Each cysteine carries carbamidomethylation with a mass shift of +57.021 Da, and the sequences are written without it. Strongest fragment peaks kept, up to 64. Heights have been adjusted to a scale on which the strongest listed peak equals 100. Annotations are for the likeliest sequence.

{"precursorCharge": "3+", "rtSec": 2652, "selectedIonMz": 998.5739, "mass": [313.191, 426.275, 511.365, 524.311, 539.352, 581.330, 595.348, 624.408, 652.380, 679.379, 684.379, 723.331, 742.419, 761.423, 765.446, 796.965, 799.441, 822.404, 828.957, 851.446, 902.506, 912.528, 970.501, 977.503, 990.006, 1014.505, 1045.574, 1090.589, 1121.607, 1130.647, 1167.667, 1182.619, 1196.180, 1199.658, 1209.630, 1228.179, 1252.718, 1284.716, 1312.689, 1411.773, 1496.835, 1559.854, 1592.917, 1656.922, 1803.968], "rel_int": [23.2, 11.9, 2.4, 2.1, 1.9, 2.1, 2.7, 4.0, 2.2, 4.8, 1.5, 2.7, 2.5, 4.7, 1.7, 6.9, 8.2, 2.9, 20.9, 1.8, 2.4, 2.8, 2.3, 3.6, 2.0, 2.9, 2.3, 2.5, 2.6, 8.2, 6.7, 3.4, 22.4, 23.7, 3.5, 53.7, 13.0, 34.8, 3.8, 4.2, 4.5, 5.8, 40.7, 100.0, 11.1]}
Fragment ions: 1130.647 is y10 | 1559.854 is y14 | 1656.922 is y15 +P | 828.957 is y15 2+ | 1803.968 is y16 +F | 902.506 is y16 2+ | 1199.658 is y22 2+ | 1228.179 is y23 2+ +G | 1284.716 is y24 2+ +I | 313.191 is b3 +IAQ | 426.275 is b4 +I | 539.352 is b5 +I | 1592.917 is y15-CH4SO | 796.965 is y15-CH4SO 2+ | 1167.667 is y22-CH4SO 2+ | 1196.180 is y23-CH4SO 2+ | 1252.718 is y24-CH4SO 2+ | 524.311 is internal PVLDV
Match: IAQIIGPVLDVAFPPGKM[Oxidation]PNIYNALVVK (confidence 90%)
Precursor error: +5.8 ppm
Cleavages seen: 8 of 27
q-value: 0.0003
Protein: ATP synthase subunit beta, chloroplastic (atpB, P19366)
Location: 23-50
Measured neutral mass: 2992.700 Da
Order not shown by the fragments: I1-Q3, P7-A12, P15-M18, P19-K28

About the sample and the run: Sampled organism(s): Arabidopsis thaliana. The sample: strain: Col-0; time: 2.5 weeks growth; medium: soil, 16 hour photoperiod. Enzyme: trypsin. The mass spectrometer was Q Exactive.